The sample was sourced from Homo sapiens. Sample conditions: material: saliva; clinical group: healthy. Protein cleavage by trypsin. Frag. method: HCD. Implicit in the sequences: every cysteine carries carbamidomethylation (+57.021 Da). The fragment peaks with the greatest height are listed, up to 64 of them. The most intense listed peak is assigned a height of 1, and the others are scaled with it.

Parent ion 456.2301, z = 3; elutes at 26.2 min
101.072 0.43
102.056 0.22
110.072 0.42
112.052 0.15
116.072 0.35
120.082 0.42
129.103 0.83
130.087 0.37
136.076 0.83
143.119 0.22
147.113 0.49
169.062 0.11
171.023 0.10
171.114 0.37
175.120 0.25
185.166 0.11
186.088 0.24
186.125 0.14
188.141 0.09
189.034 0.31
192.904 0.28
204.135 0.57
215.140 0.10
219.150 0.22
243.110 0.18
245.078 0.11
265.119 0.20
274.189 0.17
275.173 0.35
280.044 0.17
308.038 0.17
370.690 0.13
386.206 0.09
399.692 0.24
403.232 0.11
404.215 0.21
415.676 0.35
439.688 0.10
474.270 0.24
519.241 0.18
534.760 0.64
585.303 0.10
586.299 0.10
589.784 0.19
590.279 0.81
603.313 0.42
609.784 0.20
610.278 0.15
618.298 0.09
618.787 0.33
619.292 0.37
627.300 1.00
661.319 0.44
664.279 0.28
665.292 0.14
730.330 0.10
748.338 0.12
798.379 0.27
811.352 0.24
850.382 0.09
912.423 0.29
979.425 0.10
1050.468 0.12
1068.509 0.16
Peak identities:
Imm-Q 101.072
Imm-H 110.072
y1-H2O 129.103
y1-NH3 130.087
a2 143.119
y1 147.113
b2 171.114
internal-GQ 186.088
y2-H2O 186.125
y2 204.135
internal-GQG 243.110
internal-DQ[Deamidated] 245.078
y3 275.173
y4-H2O 386.206
y8^2+ 399.692
y4 404.215
y5 519.241
y11^2+ 534.760
y12-H2O^2+ 589.784
y6 590.279
y13-H2O^2+ 618.298
y13-NH3^2+ 618.787
y13-NH3^2+ iso1 619.292
y13^2+ 627.300
y7 661.319
y8 798.379
y9 912.423
y11 1068.509
Candidates:
  LGQGVNHAADQ[Deamidated]AGK (prob. 99%)
Modifications: deamidation on Q11; Calculated monoisotopic mass: 1365.6637 Da; Precursor error: +3.5 ppm; Explained intensity: 58%; Bond coverage: 12 of 13; From protein: Suprabasin (SBSN, Q6UWP8); Position in protein: 494-507; Protein's organism: Homo sapiens; Precursor neutral mass: 1365.668 Da